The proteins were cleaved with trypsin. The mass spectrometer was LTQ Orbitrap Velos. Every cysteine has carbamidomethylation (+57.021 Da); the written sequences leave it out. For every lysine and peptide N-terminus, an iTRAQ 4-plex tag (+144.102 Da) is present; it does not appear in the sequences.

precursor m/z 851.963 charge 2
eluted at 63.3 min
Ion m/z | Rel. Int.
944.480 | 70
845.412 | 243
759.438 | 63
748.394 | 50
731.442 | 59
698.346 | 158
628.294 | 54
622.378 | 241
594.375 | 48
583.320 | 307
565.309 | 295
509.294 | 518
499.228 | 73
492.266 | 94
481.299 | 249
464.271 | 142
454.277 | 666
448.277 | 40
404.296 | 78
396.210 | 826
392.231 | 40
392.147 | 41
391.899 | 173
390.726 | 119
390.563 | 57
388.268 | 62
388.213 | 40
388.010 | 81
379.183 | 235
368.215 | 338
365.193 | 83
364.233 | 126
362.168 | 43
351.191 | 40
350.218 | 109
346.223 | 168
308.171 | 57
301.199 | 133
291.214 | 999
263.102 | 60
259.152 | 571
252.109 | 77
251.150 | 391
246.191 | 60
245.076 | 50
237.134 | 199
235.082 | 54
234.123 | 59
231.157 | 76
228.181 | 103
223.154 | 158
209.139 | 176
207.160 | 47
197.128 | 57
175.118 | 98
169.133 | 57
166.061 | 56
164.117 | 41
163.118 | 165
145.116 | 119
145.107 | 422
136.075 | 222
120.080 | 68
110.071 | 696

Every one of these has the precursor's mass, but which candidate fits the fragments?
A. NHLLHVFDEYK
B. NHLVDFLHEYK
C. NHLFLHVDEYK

Option A.

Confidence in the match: 99%
Ions assigned:
mz,ion
291.214,y1
454.277,y2
583.320,y3
698.346,y4
845.412,y5
944.480,y6
259.152,b1
396.210,b2
509.294,b3
622.378,b4
759.438,b5
565.309,y3-H2O
379.183,b2-NH3
492.266,b3-NH3
231.157,a1
368.215,a2
481.299,a3
594.375,a4
731.442,a5
209.139,HV-CO internal
223.154,HL-CO internal
237.134,HV internal
245.076,DE internal
251.150,HL internal
263.102,FD internal
350.218,LHV internal
362.168,VFD internal
364.233,HLL internal
392.147,FDE internal
499.228,HVFD internal
110.071,immonium H
120.080,immonium F
136.075,immonium Y
145.107,whole tag